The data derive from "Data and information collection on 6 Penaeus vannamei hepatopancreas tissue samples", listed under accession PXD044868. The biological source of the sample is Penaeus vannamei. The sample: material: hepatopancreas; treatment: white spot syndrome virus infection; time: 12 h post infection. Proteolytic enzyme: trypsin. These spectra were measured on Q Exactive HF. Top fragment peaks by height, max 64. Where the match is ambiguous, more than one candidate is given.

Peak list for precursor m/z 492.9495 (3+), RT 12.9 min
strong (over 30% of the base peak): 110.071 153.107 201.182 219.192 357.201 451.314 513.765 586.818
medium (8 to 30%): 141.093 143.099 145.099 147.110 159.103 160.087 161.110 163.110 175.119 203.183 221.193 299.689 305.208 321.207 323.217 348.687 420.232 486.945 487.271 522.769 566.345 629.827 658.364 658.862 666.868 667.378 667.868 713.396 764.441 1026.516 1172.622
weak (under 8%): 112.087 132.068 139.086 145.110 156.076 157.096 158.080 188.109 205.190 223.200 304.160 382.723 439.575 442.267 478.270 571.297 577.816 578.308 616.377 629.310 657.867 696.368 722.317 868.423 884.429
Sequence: [iTRAQ8plex]-HRDPTDK[iTRAQ8plex]
Confidence in the match: 95%
Alternatives: none close
Molecular formula: C49[13C]14H105N19[15N]2O19 | Theoretical neutral mass: 1475.8306 Da | Precursor mass error: -2.7 ppm | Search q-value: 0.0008 | Protein's organism: Penaeus vannamei | Stretches of unproven order: P4-T5
Interpreted peaks: imm H at 110.07, imm R-17 at 112.09, b2^2 at 299.69, tag ion at 305.21, b3-17^2 at 348.69, b3^2 at 357.20, y4^2 at 382.72, b1 at 442.27, y1 at 451.31, p-18^3 at 486.95, p-17^3 at 487.27, b6^2 at 513.77, y2 at 566.35, b3-17 at 696.37, b3 at 713.40, y4 at 764.44, b6 at 1026.52